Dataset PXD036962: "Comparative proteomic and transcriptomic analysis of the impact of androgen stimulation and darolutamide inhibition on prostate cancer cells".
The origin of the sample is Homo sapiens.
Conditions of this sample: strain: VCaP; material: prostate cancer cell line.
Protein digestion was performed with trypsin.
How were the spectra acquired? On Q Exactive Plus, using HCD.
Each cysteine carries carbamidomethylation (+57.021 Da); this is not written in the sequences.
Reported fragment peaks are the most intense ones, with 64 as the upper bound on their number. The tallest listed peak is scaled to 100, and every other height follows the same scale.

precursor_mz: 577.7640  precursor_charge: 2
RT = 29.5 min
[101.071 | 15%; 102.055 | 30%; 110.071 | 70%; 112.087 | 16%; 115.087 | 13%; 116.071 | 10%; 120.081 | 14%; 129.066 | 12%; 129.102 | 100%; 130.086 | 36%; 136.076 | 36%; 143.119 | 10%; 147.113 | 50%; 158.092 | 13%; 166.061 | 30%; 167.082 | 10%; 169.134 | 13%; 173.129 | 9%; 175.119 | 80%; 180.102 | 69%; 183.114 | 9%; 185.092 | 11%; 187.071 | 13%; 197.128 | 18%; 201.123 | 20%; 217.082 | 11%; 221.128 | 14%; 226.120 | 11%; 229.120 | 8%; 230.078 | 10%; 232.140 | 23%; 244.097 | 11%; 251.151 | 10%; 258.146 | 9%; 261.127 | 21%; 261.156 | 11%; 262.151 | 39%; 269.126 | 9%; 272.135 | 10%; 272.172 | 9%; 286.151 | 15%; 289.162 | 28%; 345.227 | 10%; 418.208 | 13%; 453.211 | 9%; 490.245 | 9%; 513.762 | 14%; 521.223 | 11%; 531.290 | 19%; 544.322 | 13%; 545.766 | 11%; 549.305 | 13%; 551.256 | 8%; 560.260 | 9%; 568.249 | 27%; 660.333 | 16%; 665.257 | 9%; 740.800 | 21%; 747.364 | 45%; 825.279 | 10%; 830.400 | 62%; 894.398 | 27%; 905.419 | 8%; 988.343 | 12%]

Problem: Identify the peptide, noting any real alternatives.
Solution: LM(+15.99)M(+15.99)SELENR
Est. probability: 0.99

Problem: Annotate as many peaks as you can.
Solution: [(102.055, "imm(E)"), (112.087, "imm(R-NH3)"), (158.092, "y1-NH3"), (175.119, "y1"), (197.128, "b2-CH4SO"), (261.127, "b2"), (272.135, "y2-NH3"), (289.162, "y2"), (418.208, "y3"), (521.223, "y8 2+"), (531.290, "y4"), (545.766, "p-CH4SO 2+"), (660.333, "y5"), (747.364, "y6"), (830.400, "y7-CH4SO"), (894.398, "y7")]